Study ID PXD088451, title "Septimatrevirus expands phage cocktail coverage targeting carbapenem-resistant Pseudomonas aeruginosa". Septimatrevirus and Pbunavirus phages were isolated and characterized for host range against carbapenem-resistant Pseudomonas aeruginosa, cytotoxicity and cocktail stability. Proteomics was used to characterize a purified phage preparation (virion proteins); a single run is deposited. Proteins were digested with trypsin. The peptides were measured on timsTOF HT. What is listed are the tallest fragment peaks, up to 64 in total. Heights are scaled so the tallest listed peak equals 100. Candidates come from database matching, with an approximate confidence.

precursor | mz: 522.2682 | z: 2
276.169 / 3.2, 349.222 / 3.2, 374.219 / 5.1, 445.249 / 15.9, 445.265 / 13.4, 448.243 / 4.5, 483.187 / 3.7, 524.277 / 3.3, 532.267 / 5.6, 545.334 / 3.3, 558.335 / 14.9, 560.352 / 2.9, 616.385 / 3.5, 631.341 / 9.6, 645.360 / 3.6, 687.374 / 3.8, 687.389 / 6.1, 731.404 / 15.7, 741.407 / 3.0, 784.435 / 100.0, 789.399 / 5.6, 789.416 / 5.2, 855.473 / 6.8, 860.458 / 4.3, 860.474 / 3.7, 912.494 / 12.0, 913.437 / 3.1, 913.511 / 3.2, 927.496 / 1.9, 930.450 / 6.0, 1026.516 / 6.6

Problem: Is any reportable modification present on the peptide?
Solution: None to report.

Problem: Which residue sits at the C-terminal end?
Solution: Arginine, R.

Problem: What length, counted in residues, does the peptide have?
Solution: Its length is 10 residues.

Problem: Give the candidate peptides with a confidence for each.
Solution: MGAPEIAAQR (high)

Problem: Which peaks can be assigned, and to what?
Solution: 374.219 y3; 445.249 y4; 448.243 y9-NH3 2+; 558.335 y5; 687.374 y6; 784.435 y7; 855.473 y8; 912.494 y9

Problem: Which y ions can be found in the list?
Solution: y3, y4, y5, y6, y7, y8 and y9.

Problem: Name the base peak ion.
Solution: m/z 784.435: y7, the last 7 residues (PEIAAQR), charge 1+.

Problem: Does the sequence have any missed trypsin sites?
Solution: Zero missed sites.